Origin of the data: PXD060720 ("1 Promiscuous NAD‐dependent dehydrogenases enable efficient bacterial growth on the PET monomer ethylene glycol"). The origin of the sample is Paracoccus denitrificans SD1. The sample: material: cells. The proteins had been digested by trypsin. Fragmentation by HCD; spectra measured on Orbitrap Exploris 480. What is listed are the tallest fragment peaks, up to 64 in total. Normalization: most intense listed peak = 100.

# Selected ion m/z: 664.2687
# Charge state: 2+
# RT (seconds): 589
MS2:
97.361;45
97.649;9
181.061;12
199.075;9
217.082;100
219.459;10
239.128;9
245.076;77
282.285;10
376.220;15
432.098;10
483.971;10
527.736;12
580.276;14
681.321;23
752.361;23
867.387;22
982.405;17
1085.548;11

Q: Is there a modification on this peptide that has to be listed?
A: Yes, the peptide carries oxidation on M9.

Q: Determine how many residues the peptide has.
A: 12 residues long.

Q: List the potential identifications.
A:
#1 DETDDATGM[+15.9949]TQK (near certain)

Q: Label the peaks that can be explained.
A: a2 at 217.082, b2 at 245.076, y3 at 376.220, y5 at 580.276, y6 at 681.321, y7 at 752.361, y8 at 867.387, y9 at 982.405

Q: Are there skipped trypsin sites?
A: It has none.